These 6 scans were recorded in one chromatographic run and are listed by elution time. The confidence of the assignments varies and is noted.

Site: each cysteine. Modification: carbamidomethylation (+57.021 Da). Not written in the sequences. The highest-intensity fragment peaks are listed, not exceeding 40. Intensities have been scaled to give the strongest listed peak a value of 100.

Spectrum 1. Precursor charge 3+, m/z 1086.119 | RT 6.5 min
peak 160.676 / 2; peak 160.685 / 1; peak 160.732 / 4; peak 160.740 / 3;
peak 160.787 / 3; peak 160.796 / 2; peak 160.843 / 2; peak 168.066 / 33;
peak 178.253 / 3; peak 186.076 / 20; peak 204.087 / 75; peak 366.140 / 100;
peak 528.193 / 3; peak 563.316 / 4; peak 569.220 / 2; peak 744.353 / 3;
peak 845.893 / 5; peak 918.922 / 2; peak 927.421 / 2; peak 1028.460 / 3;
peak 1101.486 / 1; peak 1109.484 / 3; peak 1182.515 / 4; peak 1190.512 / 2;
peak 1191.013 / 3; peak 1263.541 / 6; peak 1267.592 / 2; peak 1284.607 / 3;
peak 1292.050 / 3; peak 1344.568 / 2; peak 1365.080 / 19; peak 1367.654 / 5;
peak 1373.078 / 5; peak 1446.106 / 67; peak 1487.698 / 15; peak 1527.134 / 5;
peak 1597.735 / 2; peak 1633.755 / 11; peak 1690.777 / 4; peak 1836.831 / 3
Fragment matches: -
ID: no reliable match

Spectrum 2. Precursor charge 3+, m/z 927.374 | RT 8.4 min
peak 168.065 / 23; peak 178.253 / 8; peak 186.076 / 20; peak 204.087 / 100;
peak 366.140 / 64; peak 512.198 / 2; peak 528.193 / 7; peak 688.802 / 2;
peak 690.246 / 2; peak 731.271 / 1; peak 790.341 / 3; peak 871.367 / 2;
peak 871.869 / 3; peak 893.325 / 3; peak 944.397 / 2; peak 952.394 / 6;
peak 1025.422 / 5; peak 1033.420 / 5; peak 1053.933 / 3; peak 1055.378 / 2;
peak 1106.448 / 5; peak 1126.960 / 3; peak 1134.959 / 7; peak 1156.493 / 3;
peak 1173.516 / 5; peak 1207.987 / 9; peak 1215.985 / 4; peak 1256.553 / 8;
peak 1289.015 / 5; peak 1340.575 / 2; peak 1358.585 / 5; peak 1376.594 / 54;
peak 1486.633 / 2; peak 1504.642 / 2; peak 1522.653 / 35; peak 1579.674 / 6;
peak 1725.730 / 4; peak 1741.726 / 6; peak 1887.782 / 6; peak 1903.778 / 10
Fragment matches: -
ID: none found

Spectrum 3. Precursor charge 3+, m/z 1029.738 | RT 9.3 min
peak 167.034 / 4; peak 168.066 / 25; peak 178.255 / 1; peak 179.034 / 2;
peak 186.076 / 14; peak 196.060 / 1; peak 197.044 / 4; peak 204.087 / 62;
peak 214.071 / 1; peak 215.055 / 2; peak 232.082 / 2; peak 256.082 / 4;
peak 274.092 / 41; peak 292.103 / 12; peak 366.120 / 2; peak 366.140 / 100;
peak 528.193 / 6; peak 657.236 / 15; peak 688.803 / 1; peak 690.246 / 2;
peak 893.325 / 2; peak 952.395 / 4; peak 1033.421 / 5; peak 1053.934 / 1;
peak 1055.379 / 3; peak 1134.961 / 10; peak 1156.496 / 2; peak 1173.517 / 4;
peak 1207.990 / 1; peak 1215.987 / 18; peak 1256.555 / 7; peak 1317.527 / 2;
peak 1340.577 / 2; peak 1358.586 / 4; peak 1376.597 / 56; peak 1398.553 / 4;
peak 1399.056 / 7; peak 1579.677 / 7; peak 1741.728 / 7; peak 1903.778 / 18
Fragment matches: -
ID: not identified

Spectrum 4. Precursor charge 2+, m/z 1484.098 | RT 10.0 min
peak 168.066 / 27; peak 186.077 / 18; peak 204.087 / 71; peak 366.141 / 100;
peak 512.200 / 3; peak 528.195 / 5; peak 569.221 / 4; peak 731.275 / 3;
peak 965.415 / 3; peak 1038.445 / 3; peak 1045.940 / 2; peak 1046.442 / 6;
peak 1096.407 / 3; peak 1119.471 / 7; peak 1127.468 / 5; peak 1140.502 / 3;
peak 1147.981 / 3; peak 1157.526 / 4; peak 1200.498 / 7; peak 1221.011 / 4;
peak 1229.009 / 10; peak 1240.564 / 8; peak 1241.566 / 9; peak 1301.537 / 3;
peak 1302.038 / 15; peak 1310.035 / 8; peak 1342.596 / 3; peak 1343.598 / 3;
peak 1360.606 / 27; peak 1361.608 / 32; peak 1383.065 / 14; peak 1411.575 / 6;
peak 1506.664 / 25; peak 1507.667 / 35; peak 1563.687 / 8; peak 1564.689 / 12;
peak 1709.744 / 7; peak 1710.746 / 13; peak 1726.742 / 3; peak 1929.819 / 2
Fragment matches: -
ID: not identified

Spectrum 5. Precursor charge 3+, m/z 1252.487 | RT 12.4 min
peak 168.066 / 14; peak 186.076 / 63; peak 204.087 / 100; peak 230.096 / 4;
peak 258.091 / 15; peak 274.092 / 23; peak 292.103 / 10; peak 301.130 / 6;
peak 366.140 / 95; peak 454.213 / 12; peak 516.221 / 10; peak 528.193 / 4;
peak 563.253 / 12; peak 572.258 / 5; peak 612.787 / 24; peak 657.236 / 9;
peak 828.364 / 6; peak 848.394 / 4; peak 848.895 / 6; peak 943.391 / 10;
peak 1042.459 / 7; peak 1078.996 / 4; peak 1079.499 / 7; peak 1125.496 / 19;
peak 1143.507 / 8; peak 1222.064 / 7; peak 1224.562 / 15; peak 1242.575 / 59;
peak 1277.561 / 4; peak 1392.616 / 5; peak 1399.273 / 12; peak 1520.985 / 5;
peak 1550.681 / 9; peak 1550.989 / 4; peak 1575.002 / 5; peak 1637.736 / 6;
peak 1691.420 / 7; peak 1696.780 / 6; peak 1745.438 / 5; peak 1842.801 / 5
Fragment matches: -
ID: no peptide assigned

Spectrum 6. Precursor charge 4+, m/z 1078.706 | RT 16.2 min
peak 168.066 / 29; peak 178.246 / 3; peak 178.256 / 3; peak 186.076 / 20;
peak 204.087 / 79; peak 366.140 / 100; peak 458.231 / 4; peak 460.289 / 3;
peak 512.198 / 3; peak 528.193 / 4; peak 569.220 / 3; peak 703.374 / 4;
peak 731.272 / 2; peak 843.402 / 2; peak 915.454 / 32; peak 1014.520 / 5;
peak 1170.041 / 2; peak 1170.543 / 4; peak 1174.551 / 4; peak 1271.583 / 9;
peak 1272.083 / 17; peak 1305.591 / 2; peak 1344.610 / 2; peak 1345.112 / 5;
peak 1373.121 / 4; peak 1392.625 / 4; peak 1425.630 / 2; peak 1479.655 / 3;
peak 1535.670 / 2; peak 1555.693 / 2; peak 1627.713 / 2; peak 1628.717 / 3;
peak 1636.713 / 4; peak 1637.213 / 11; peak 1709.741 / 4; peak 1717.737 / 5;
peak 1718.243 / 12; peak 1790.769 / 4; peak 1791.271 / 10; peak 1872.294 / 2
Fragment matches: 168.066 = ox HexNAc-2H2O, 186.076 = ox HexNAc-H2O, 204.087 = ox HexNAc, 366.140 = ox HexHexNAc, 458.231 = y8++, 460.289 = y4, 512.198 = ox HexHexNAcFuc, 528.193 = ox Hex2HexNAc, 703.374 = y6, 843.402 = b8-NH3, 915.454 = y8, 1014.520 = y9, 1170.041 = Y0++, 1170.543 = Y0++ 13C, 1174.551 = y10, 1271.583 = Y1++, 1272.083 = Y1++ 13C, 1305.591 = y11, 1344.610 = Y1+Fuc++, 1345.112 = Y1+Fuc++ 13C, 1373.121 = Y2++, 1392.625 = y12, 1479.655 = y13, 1636.713 = b15
ID: GLTFQQN(HexNAc5Hex5Fuc1)ASSMCVPDQDTAIR with an M+1 precursor (0.90)
Formula: C172H280N34O89S2

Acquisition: Material from Homo sapiens was analysed. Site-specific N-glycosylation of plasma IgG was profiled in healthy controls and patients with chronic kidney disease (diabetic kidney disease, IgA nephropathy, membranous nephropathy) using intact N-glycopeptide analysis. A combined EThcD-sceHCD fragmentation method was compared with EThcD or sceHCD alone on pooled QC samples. The digestion used trypsin. Instrument = Orbitrap Fusion Lumos; fragmentation = HCD.